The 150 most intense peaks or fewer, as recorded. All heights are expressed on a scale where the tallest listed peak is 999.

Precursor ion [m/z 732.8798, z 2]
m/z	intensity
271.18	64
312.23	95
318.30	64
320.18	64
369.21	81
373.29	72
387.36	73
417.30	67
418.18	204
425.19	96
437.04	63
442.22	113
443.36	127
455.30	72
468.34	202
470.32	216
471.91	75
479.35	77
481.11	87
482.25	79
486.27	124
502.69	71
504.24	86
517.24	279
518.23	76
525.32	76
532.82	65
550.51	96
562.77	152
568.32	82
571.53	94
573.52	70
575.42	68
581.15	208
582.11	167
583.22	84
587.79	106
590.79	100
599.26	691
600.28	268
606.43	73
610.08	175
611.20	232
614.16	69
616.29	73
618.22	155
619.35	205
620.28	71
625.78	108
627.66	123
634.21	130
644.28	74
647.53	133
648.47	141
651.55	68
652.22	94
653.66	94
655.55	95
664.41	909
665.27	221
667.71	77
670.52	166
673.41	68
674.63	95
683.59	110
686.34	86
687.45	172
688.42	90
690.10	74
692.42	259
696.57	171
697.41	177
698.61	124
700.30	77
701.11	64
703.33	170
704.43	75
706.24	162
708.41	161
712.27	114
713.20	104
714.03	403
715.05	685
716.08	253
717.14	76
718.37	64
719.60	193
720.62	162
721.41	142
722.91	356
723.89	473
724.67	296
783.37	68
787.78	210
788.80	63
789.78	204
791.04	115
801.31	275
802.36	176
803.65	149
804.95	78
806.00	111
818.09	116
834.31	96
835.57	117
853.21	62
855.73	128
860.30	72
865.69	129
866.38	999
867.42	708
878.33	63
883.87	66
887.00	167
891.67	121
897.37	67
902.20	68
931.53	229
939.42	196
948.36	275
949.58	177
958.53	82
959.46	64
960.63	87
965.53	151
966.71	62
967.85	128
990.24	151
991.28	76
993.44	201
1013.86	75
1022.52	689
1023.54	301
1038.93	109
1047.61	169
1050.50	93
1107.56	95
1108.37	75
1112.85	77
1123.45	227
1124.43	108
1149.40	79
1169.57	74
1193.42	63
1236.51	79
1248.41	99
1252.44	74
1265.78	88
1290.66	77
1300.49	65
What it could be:
1) LDLTGVMAFVNER (0.99)
Modifications: none
Calculated mass: 1463.7442 Da
Precursor error: +0.5 ppm
Intensity explained: 34%
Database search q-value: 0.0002
Neutral mass: 1463.745 Da
Ion assignments:
m/z 418.18: y3+
m/z 425.19: b4-H2O+
m/z 443.36: b4+
m/z 517.24: y4+
m/z 518.23: y4+ isotope
m/z 599.26: b6+
m/z 600.28: b6+ isotope
m/z 664.41: y5+
m/z 665.27: y5+ isotope
m/z 712.27: b7-H2O+
m/z 723.89: parent-H2O++
m/z 783.37: b8-H2O+
m/z 801.31: b8+
m/z 802.36: b8+ isotope
m/z 866.38: y7+
m/z 867.42: y7+ isotope
m/z 948.36: b9+ or y8-NH3+
m/z 965.53: y8+
m/z 966.71: y8+ isotope
m/z 1022.52: y9+
m/z 1023.54: y9+ isotope
m/z 1047.61: b10+
m/z 1123.45: y10+
m/z 1124.43: y10+ isotope
m/z 1236.51: y11+
m/z 1290.66: b12+

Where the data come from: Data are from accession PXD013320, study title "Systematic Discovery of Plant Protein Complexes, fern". Sampled organism(s): Ceratopteris richardii. Sample conditions: run type: fraction series; material: frond extract; extract: native extract, size exclusion chromatography. The proteins underwent trypsin digestion. Which instrument? Orbitrap Fusion. Fragment masses are of low resolution, good to about 0.5 m/z.